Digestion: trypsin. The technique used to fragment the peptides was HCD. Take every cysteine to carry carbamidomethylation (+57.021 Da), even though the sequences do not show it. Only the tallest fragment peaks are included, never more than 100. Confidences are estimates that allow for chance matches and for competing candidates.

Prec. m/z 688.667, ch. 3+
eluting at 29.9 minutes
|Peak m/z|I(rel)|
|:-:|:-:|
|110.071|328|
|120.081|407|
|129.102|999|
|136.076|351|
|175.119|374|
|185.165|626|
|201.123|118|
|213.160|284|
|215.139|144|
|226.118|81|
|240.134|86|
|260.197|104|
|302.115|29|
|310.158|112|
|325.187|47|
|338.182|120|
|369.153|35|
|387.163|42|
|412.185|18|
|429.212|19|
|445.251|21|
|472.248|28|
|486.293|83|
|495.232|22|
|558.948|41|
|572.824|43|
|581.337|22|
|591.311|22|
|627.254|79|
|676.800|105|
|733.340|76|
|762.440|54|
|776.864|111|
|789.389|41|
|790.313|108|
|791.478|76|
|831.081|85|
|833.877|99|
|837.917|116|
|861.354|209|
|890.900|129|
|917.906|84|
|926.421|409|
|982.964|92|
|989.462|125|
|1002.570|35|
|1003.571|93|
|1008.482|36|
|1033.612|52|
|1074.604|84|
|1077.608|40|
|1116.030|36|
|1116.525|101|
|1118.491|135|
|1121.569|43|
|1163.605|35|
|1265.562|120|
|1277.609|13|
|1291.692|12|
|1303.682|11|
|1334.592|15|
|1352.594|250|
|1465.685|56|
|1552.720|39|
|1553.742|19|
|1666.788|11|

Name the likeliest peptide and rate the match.
1) VLANNSLSFEKAYCEYR (99%)

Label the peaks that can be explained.
120.081 is imm. F, 136.076 is imm. Y, 175.119 is y1+, 185.165 is a2+, 201.123 is internal-SL, 213.160 is b2+, 338.182 is y2+, 387.163 is internal-ANNS, 429.212 is internal-NNSL, 495.232 is y7++, 627.254 is y4+, 676.800 is y10++, 733.340 is y11++, 776.864 is y12++, 790.313 is y5+, 833.877 is y13++, 861.354 is y6+, 890.900 is y14++, 917.906 is y15-NH3++, 926.421 is y15++, 982.964 is y16++, 989.462 is y7+, 1118.491 is y8+, 1265.562 is y9+, 1334.592 is y10-H2O+, 1352.594 is y10+, 1465.685 is y11+, 1552.720 is y12+

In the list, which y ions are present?
y1, y2, y4, y5, y6, y7, y8, y9, y10, y11, y12, y13, y14, y15 and y16.

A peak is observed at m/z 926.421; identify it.
m/z 926.421 is identified as y15++, representing the last 15 residues (ANNSLSFEKAYCEYR), charge 2+.